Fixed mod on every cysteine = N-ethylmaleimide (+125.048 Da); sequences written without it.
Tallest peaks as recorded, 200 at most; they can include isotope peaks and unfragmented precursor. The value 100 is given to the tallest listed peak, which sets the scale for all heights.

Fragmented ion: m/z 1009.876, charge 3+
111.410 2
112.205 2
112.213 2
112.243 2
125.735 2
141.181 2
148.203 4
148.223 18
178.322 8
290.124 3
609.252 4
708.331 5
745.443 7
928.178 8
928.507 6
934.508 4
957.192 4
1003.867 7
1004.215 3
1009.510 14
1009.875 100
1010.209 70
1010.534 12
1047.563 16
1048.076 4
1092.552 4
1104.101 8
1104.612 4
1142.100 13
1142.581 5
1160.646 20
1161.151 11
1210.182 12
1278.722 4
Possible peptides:
#1 ASSPEHVILPARPETILCSGVPTSVTIK | high, 90%
Modified residues: only the fixed ones | Monoisotopic mass: 3026.6111 Da | Matched intensity: 82% | Backbone bonds with an ion: 9 of 27 | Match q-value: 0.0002 | Stretches of unproven order: A1-S2, P4-E5, P10-G20, P22-K28
Peak identities: parent 3+ (1009.875); parent 3+ isotope (1010.209); y21 2+ (1160.646); y19 2+ (1047.563); b21 2+ (1142.100); parent 3+ 2nd isotope (1010.534); y22 2+ (1210.182); y21 2+ isotope (1161.151); y20 2+ (1104.101); y25 3+ (928.178); y7 (745.443); parent-H2O 3+ (1003.867); y25 3+ isotope (928.507); b7 (708.331); b9 (934.508); y20 2+ isotope (1104.612); y23 2+ (1278.722); b20 2+ (1092.552); y26 3+ (957.192); b6 (609.252); parent-NH3 3+ (1004.215)

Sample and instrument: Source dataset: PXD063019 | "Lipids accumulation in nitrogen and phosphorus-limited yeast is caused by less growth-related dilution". Species listed for the study: Yarrowia lipolytica and Rhodotorula toruloides. The sample was digested using trypsin. Fragmentation technique: HCD.